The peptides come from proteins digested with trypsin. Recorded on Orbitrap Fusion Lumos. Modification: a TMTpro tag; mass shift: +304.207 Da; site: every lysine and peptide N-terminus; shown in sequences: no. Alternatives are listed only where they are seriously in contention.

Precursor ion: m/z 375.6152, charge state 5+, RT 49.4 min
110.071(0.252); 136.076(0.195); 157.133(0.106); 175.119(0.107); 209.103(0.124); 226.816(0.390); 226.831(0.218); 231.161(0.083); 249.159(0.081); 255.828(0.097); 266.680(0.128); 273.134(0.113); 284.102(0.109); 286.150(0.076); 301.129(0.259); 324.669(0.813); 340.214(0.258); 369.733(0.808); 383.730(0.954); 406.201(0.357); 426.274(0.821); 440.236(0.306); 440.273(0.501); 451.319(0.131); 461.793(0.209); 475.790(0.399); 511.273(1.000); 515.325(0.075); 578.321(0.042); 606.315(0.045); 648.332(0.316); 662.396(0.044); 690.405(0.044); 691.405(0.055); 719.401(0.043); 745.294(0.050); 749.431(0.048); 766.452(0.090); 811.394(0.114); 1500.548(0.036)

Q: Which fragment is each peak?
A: 175.119 -> y1 +R, 440.236 -> y3 +HQ, 511.273 -> y4 +A, 648.332 -> y5 +H, 324.669 -> y5(2+), 811.394 -> y6 +Y, 406.201 -> y6(2+), 231.161 -> b1(2+) +R, 266.680 -> b2(2+) +A, 340.214 -> b3(2+) +F, 766.452 -> b4 +S, 383.730 -> b4(2+), 440.273 -> b5(2+) +L, 475.790 -> b6(2+) +A, 286.150 -> y2-NH3, 515.325 -> b2-NH3, 662.396 -> b3-NH3, 749.431 -> b4-NH3, 209.103 -> int. HA, 273.134 -> int. YH-CO, 301.129 -> int. YH, 110.071 -> immonium H, 136.076 -> immonium Y

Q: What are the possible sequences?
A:
#1 RAFSLAIYHAHQR - very strong

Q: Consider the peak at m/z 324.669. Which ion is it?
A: You are looking at y5(2+) at m/z 324.669, which corresponds to the last 5 residues (HAHQR), charge 2+.

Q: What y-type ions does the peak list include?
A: y1, y3, y4, y5 and y6.

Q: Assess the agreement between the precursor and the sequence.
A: The calculated value is m/z 375.6152, and the resulting error is 0.0 ppm.

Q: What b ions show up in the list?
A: b1, b2, b3, b4, b5 and b6.